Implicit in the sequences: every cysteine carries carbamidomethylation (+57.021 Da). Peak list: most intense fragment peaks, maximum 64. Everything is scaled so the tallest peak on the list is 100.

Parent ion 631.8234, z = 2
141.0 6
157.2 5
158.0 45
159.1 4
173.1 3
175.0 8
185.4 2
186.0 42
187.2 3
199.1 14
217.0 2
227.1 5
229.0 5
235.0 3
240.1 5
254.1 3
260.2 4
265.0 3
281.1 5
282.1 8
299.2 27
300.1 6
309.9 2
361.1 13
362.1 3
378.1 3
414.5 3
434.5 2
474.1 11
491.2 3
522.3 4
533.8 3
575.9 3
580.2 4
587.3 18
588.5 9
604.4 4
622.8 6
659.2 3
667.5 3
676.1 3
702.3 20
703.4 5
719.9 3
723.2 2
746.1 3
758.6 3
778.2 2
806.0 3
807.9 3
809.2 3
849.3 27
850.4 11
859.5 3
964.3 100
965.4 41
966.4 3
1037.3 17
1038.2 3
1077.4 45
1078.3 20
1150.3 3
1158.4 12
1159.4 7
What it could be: {"NAIDFDLLGER": "very strong"}
Mods: none | Formula: C55H87N15O19 | Theoretical neutral mass: 1261.6303 Da | Precursor mass error: +1.6 ppm | Precursor neutral mass: 1261.632 Da
Identified fragments: 158.0 -> a2 | 175.0 -> y1 | 186.0 -> b2 | 281.1 -> b3-H2O | 282.1 -> b3-NH3 | 299.2 -> b3 | 361.1 -> y3 | 362.1 -> y3+i | 474.1 -> y4 | 587.3 -> y5 | 622.8 -> parent-H2O²⁺ | 659.2 -> b6-NH3 | 676.1 -> b6 | 702.3 -> y6 | 703.4 -> y6+i | 849.3 -> y7 | 850.4 -> y7+i | 964.3 -> y8 | 965.4 -> y8+i | 1077.4 -> y9 | 1078.3 -> y9+i

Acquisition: The sample under study is from Filifactor alocis. The sample: material: cells; medium: fastidious anaerobe agar; time: 3 days; extract: tryptic digest (PreOmics iST). The protease here was trypsin. Precursors were fragmented using HCD; instrument: Orbitrap Fusion. Fragment masses are of low resolution, good to about 0.5 m/z.